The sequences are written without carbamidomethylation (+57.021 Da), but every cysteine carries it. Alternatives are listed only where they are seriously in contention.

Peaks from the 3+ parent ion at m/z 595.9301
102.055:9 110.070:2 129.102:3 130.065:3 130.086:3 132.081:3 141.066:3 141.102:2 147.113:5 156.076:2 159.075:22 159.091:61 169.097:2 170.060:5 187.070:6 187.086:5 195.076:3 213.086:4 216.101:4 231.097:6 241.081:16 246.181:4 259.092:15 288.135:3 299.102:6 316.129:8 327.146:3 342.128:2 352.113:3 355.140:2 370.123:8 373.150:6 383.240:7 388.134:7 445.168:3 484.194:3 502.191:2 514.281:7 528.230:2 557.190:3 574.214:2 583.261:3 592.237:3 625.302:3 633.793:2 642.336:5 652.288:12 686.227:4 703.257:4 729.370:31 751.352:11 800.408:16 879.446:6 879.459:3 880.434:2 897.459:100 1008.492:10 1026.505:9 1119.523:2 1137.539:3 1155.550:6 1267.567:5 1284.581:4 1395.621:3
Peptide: DAWEEEEPASQMHVK 99%
Chemical formula: C76H112N20O28S | Monoisotopic mass: 1784.7676 Da | Share of listed intensity explained: 84% | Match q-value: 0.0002 | Precursor neutral mass: 1784.768 Da | Order taken from the database: D1-A2
Explained peaks: [(102.055, "imm E"), (110.070, "imm H"), (129.102, "y1-H2O"), (130.086, "y1-NH3"), (141.102, "PA-CO internal"), (147.113, "y1"), (159.075, "a2"), (159.091, "imm W"), (169.097, "PA internal"), (187.070, "b2"), (231.097, "EE-CO internal"), (241.081, "EE-H2O internal"), (246.181, "y2"), (259.092, "EE internal"), (288.135, "WE-CO internal"), (316.129, "WE internal"), (355.140, "b3-H2O"), (370.123, "EEE-H2O internal"), (373.150, "b3"), (383.240, "y3"), (388.134, "EEE internal"), (445.168, "WEE internal"), (484.194, "SQMH internal"), (502.191, "b4"), (514.281, "y4"), (574.214, "WEEE internal"), (625.302, "y5-NH3"), (633.793, "y11-H2O++"), (642.336, "y5"), (652.288, "PASQMH internal"), (729.370, "y6"), (800.408, "y7"), (879.446, "y8-H2O"), (880.434, "y8-NH3"), (897.459, "y8"), (1008.492, "y9-H2O"), (1026.505, "y9"), (1137.539, "y10-H2O"), (1155.550, "y10"), (1267.567, "y11-NH3"), (1284.581, "y11"), (1395.621, "y12-H2O")]

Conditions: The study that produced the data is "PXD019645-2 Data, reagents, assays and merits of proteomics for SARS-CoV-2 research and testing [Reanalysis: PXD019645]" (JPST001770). The peptides result from digestion with trypsin. The instrument used was Orbitrap Fusion Lumos.